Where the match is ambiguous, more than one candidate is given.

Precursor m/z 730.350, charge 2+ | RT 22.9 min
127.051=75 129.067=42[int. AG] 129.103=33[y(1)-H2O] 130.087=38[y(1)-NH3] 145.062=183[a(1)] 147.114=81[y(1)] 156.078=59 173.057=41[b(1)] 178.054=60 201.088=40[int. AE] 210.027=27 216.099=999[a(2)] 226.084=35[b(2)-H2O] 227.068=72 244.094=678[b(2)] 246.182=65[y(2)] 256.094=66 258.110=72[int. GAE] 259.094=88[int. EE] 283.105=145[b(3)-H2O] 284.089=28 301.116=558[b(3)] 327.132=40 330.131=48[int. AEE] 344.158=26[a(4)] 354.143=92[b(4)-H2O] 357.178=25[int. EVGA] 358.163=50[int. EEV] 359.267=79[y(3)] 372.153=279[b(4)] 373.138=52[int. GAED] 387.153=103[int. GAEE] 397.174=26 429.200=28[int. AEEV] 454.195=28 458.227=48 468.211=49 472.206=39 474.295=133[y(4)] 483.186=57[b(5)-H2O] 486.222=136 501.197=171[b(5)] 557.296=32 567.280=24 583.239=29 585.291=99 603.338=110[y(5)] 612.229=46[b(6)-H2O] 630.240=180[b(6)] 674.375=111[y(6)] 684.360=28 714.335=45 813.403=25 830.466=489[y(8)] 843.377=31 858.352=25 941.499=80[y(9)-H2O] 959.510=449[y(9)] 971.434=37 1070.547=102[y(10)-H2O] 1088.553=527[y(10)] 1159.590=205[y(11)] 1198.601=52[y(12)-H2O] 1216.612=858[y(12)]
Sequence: [Carbamidomethyl]-DAGAEEVGAEDLVK
How sure: 50%
Also possible: D[Carbamidomethyl]AGAEEVGAEDLVK (prob. 35%)
The peaks do not settle the modification site.
Taxon: Kuenenia stuttgartiensis
Neutral mass: 1458.685 Da

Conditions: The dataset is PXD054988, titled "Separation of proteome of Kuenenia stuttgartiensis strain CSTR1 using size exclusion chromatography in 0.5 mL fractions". The sample is from Candidatus Kuenenia stuttgartensis. Sample details: run type: fraction series; strain: CSTR1; material: cell extract; extract: size exclusion fraction F4 (0.5 mL); fraction: F4. The proteins were cleaved with trypsin. The measurements used Orbitrap Fusion as the mass spectrometer and HCD for fragmentation.